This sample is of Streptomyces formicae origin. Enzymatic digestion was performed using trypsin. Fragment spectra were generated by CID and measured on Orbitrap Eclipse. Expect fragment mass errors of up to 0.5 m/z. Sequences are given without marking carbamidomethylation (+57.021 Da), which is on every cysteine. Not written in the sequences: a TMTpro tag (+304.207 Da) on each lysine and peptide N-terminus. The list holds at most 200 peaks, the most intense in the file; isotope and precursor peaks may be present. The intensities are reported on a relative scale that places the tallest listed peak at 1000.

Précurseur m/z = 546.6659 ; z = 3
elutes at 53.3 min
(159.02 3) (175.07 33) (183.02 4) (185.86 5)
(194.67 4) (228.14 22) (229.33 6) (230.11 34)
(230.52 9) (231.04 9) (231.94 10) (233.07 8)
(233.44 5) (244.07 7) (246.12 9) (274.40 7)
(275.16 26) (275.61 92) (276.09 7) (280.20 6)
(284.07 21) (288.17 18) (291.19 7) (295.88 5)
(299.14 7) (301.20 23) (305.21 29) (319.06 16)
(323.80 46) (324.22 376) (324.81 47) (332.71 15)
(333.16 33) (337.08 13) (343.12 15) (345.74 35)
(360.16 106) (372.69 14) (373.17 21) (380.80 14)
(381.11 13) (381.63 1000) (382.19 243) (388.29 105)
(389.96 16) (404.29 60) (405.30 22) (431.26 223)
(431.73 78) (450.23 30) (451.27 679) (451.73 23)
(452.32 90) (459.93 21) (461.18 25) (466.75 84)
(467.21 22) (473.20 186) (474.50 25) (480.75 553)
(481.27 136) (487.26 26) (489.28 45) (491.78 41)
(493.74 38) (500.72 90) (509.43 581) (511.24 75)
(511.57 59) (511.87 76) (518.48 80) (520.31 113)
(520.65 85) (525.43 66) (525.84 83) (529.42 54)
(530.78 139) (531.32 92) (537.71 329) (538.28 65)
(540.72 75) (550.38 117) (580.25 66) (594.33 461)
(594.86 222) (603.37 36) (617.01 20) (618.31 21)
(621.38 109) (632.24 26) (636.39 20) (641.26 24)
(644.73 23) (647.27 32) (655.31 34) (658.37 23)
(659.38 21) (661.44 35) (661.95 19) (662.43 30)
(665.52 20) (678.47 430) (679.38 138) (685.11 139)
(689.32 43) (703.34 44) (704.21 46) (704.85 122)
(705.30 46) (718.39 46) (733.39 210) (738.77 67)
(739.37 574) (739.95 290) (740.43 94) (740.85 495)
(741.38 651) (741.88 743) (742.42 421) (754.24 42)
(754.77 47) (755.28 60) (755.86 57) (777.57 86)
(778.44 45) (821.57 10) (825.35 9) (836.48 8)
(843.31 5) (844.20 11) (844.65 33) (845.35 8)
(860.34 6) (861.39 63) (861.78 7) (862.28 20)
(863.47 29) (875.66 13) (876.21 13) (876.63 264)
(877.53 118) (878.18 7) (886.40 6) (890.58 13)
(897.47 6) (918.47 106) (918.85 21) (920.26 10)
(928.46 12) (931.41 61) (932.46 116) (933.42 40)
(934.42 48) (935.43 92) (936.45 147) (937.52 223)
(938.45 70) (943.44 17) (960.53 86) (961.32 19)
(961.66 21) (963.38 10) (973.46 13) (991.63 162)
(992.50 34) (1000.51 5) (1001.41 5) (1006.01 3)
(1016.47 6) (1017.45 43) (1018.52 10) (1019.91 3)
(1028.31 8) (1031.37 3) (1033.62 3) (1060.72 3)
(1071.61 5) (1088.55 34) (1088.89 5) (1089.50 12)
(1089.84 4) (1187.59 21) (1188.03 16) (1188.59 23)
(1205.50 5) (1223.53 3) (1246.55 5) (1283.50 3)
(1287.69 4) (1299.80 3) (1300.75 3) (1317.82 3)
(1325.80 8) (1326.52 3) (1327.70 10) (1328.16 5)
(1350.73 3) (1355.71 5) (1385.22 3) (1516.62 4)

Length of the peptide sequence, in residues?
10 amino acid residues.

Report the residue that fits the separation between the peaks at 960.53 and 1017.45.
Gap: 56.92 | Match: glycine (G) | Residue mass: 57.02

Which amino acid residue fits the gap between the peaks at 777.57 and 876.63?
The gap equals 99.06 and corresponds to valine (V), which has a residue mass of 99.07.

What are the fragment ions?
- 324.22: b_3++
- 381.63: b_4++
- 431.26: b_5++
- 451.27: y_1+
- 480.75: b_6++
- 509.43: b_7++
- 550.38: y_2+
- 594.33: b_9++
- 621.38: y_3+
- 647.27: b_3+
- 661.44: y_4-NH3+
- 678.47: y_4+
- 679.38: y_4+ iso1
- 777.57: y_5+
- 778.44: y_5+ iso1
- 861.39: b_5+
- 876.63: y_6+
- 877.53: y_6+ iso1
- 960.53: b_6+
- 991.63: y_7+
- 992.50: y_7+ iso1
- 1017.45: b_7+
- 1018.52: b_7+ iso1
- 1187.59: b_9+

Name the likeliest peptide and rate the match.
RADDVVGAVK
ID confidence: 99%